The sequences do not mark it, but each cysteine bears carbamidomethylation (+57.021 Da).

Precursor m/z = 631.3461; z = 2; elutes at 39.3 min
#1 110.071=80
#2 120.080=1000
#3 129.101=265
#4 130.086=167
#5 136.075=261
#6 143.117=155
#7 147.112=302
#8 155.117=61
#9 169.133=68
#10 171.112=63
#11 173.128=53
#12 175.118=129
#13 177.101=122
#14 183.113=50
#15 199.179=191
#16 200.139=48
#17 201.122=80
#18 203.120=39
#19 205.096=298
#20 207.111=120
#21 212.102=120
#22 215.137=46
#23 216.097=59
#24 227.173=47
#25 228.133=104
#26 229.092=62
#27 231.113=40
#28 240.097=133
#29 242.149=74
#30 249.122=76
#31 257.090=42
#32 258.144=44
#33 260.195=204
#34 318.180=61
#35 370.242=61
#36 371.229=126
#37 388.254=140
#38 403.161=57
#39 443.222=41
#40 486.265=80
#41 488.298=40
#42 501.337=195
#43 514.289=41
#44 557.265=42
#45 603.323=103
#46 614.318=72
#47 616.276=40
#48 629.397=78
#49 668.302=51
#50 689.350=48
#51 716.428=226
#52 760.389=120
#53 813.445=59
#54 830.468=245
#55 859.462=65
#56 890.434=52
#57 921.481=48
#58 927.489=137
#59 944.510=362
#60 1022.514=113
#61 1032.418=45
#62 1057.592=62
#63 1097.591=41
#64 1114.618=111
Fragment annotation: immonium F (120.080), y1-H2O (129.101), y1-NH3 (130.086), GL-CO internal (143.117), y1 (147.112), GL internal (171.112), a2 (177.101), LN-CO internal (200.139), b2 (205.096), SQ internal (216.097), LN internal (228.133), NN internal (229.092), QL internal (242.149), y2 (260.195), b3 (318.180), y3-H2O (370.242), y3-NH3 (371.229), y3 (388.254), NSQL internal (443.222), y4 (501.337), b6-NH3 (616.276), y5 (629.397), y6 (716.428), y7-NH3 (813.445), y7 (830.468), y8-NH3 (927.489), y8 (944.510), y9 (1057.592), y10-NH3 (1097.591), y10 (1114.618)
ID: FGLNNSQLQLK, probability 99%
PTMs: none; Formula: C56H92N16O17; Mass error: -4.0 ppm

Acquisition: Enzyme: trypsin. The peptide ions were fragmented by HCD; the mass spectrometer was Orbitrap Exploris 480.